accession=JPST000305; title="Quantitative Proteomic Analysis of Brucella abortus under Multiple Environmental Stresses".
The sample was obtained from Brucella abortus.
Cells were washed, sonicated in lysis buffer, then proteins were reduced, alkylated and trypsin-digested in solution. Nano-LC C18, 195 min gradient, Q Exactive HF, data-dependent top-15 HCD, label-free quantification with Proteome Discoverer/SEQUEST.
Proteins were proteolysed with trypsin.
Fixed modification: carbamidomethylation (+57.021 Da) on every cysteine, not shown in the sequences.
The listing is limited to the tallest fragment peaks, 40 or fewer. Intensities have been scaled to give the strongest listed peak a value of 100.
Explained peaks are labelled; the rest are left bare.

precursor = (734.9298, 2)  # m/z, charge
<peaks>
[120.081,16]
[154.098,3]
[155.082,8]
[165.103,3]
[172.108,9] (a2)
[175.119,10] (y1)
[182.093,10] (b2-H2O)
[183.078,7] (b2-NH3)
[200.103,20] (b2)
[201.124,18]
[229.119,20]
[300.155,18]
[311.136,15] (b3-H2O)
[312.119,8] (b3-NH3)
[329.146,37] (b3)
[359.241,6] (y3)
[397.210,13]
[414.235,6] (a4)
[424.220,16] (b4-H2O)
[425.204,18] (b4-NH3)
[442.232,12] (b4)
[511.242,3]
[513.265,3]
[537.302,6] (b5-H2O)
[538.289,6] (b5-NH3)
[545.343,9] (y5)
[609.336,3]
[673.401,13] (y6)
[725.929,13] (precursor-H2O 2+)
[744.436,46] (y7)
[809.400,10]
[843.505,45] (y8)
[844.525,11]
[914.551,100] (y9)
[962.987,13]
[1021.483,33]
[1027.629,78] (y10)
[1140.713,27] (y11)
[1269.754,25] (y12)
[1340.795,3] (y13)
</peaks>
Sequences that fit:
1. QAEIIAVAQSVLAR, probability 99%
Precursor mass error: +2.8 ppm
Explained intensity: 76%
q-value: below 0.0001
Protein's organism: Brucella abortus
Observed mass: 1467.845 Da
Residues whose order the peaks leave open: S10-V11, L12-A13